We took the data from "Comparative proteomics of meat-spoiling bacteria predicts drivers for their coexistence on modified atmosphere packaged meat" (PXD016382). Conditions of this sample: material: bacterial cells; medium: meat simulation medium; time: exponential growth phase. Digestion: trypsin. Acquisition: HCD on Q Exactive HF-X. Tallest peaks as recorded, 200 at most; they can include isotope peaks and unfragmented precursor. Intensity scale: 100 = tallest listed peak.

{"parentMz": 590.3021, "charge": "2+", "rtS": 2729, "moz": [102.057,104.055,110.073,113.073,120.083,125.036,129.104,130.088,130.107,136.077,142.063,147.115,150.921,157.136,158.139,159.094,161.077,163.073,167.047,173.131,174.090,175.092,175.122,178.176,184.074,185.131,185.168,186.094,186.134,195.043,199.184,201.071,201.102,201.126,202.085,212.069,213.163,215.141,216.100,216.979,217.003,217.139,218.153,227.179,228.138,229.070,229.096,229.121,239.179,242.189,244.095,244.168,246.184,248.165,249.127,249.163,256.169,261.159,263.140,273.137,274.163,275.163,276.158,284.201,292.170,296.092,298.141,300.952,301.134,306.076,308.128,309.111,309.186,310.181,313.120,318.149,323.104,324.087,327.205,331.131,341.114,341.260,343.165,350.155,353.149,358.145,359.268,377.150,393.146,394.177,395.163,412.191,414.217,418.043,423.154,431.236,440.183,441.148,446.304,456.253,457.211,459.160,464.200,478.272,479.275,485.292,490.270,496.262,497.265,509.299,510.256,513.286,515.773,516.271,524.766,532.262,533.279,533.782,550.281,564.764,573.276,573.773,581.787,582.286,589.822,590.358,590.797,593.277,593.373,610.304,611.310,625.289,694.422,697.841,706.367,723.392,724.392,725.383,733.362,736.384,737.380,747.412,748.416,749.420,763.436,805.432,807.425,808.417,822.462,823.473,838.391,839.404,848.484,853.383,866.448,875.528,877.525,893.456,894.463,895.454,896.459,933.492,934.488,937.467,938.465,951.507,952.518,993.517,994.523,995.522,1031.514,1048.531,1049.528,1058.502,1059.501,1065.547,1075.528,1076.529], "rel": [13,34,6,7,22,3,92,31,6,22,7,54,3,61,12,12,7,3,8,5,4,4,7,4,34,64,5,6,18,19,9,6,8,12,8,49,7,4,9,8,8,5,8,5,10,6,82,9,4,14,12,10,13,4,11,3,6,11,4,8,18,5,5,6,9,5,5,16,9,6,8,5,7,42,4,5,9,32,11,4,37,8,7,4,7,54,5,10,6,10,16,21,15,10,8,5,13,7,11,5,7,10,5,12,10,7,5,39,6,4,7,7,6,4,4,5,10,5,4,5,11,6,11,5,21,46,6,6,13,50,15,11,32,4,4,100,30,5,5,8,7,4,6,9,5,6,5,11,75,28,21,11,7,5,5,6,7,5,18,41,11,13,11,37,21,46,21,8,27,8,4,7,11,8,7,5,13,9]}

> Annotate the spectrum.
E immonium 102.057; y1-H2O 129.104; y1-NH3 130.088; y1-H2O isotope 130.107; Y immonium 136.077; y1 147.115; W immonium 159.094; a2 201.102; b2-NH3 212.069; b2 229.096; y2-H2O 292.170; y2 310.181; internal-VLN 327.205; b3-NH3 341.114; internal-NEV 343.165; b3 358.145; internal-LNW 414.217; b4-NH3 440.183; internal-NEVL 456.253; b4 457.211; internal-NWY 464.200; y3 496.262; y3 isotope 497.265; internal-VLNW 513.286; y8-NH3^2 524.766; y8^2 533.279; y8^2 isotope 533.782; p-NH3^2 581.787; p-NH3^2 isotope 582.286; y4-NH3 593.277; y4 610.304; y4 isotope 611.310; y5-NH3 706.367; y5 723.392; y5 isotope 724.392; y6-NH3 805.432; y6 822.462; y7-H2O 933.492; y7-H2O isotope 934.488; y7 951.507; y7 isotope 952.518; y8-NH3 1048.531; y8 1065.547

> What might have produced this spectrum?
NNEVLNWYK
Probability correct: 0.99
Looks chimeric with: LKVNVDMFGR [z=2] - y1 175.122; b2 242.189; b3 341.260; y4 510.256; y5 625.289; y8 937.467